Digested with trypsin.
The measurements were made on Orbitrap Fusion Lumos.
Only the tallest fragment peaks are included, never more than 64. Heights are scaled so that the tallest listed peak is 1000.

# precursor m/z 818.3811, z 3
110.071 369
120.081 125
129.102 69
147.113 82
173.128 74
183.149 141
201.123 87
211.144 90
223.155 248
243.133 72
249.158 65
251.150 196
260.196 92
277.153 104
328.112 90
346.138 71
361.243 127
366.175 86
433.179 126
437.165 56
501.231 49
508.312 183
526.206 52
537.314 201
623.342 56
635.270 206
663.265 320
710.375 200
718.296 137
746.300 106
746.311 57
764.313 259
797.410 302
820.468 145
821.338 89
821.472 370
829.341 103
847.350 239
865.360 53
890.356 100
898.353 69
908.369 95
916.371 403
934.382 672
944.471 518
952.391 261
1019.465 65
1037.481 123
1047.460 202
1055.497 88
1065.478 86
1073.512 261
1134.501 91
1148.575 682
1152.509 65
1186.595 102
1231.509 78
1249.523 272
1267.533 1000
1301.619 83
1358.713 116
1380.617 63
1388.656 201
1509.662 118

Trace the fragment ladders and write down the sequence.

The precursor ion (m/z 818.3811, charge 3+) has a neutral mass of 2452.121 Da.

y ladder (C-terminus first), start = water + proton (19.018):
y1 147.113: +128.095 = K
y2 260.196: +113.083 = L/I
y3 361.243: +101.047 = T
y4 508.312: +147.069 = F
y5 623.342: +115.030 = D
y6 710.375: +87.033 = S
y8 944.471: +234.096 = possibly A + Y, or F + S, or H + P
y9 1073.512: +129.041 = E
y10 1186.595: +113.083 = L/I
y11 1301.619: +115.024 = D
y12 1388.656: +87.037 = S
Remainder from the last y ion to MH+: 1064.47 = a stretch that the mass alone does not identify

b series from the N-terminal end, starting value H+ (1.007):
b2 251.150: +250.143 = possibly H + L/I
b3 366.175: +115.025 = D
b4 526.206: +160.031 = C(+57.02)
b5 663.265: +137.059 = H
b6 764.313: +101.048 = T
b7 865.360: +101.047 = T
b8 952.391: +87.031 = S
b9 1065.478: +113.087 = L/I
b10 1152.509: +87.031 = S
b11 1267.533: +115.024 = D
b12 1380.617: +113.084 = L/I
b13 1509.662: +129.045 = E

The steps fix (250.143 Da)DC[Carbamidomethyl]HTTSLSDLE(234.096 Da)SDFTLK, where a mass stands for residues that they leave open. L stands for leucine or isoleucine, which have the same mass.

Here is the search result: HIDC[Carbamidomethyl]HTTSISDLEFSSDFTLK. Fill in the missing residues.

- HI: calculated 250.143, observed 250.143
- FS: calculated 234.100, observed 234.096
The peptide's calculated mass is 2452.122 Da.

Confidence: very strong, 99%
Fragment ions: 110.071 (imm H), 120.081 (imm F), 129.102 (y1-H2O), 147.113 (y1), 173.128 (int(SI-CO)), 201.123 (int(SI)), 223.155 (a2), 243.133 (int(LE)), 251.150 (b2), 260.196 (y2), 361.243 (y3), 366.175 (b3), 433.179 (b7(2+)), 437.165 (int(FSSD)), 508.312 (y4), 526.206 (b4), 623.342 (y5), 635.270 (a5), 663.265 (b5), 710.375 (y6), 746.300 (b6-H2O), 764.313 (b6), 847.350 (b7-H2O), 865.360 (b7), 934.382 (b8-H2O), 944.471 (y8), 952.391 (b8), 1037.481 (a9), 1047.460 (b9-H2O), 1055.497 (y9-H2O), 1065.478 (b9), 1073.512 (y9), 1134.501 (b10-H2O), 1152.509 (b10), 1186.595 (y10), 1249.523 (b11-H2O), 1267.533 (b11), 1301.619 (y11), 1380.617 (b12), 1388.656 (y12), 1509.662 (b13)